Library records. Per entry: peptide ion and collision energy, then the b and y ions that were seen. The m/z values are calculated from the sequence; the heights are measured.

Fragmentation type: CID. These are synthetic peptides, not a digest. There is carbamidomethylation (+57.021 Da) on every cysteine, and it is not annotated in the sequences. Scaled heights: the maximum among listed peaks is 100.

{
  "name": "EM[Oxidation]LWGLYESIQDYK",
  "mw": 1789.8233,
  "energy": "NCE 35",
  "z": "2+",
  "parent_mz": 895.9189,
  "ms2": {"277.085": [2.0, "b2"],"310.176": [9.0, "y2"],"390.169": [10.0, "b3"],"425.203": [13.0, "y3"],"553.262": [23.0, "y4"],"576.249": [10.0, "b4"],"633.270": [4.0, "b5"],"666.346": [14.0, "y5"],"701.338": [19.0, "y11²⁺"],"746.354": [25.0, "b6"],"753.378": [44.0, "y6"],"757.880": [15.0, "y12²⁺"],"831.398": [4.0, "y13²⁺"],"882.420": [47.0, "y7"],"909.417": [8.0, "b7"],"1038.460": [10.0, "b8"],"1045.484": [100.0, "y8"],"1125.492": [39.0, "b9"],"1158.568": [18.0, "y9"],"1215.589": [83.0, "y10"],"1238.576": [7.0, "b10"],"1366.635": [8.0, "b11"],"1401.668": [20.0, "y11"],"1481.662": [10.0, "b12"],"1514.753": [15.0, "y12"],"1644.725": [8.0, "b13"]}
}

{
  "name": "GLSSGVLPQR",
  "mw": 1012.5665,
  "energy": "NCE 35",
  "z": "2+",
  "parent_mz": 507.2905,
  "ms2": {"171.113": [4.0, "b2"],"175.119": [3.0, "y1"],"258.145": [6.0, "b3"],"303.178": [2.0, "y2"],"345.177": [4.0, "b4"],"378.722": [1.0, "y7²⁺"],"400.230": [100.0, "y3"],"402.198": [8.0, "b5"],"422.238": [28.0, "y8²⁺"],"478.780": [1.0, "y9²⁺"],"501.267": [13.0, "b6"],"513.314": [41.0, "y4"],"612.383": [17.0, "y5"],"614.351": [62.0, "b7"],"669.404": [21.0, "y6"],"711.404": [1.0, "b8"],"756.436": [14.0, "y7"],"839.462": [5.0, "b9"],"843.468": [17.0, "y8"]}
}

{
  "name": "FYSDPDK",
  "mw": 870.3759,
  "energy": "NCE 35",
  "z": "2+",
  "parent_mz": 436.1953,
  "ms2": {"311.139": [32.0, "b2"],"359.193": [26.0, "y3"],"398.171": [2.0, "b3"],"474.219": [3.0, "y4"],"513.198": [13.0, "b4"],"561.251": [100.0, "y5"],"724.315": [8.0, "y6"],"725.278": [4.0, "b6"]}
}

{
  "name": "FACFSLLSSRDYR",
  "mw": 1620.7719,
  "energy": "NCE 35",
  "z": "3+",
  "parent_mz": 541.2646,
  "ms2": {"175.119": [1.0, "y1"],"219.113": [8.0, "b2"],"338.182": [30.0, "y2"],"379.143": [8.0, "b3"],"392.191": [3.0, "y6²⁺"],"448.733": [3.0, "y7²⁺"],"505.275": [4.0, "y8²⁺"],"526.212": [2.0, "b4"],"548.791": [6.0, "y9²⁺"],"622.325": [34.0, "y10²⁺"],"642.806": [19.0, "b11²⁺"],"696.342": [1.0, "y5"],"702.340": [100.0, "y11²⁺"],"737.859": [19.0, "y12²⁺"],"839.412": [1.0, "b7"]}
}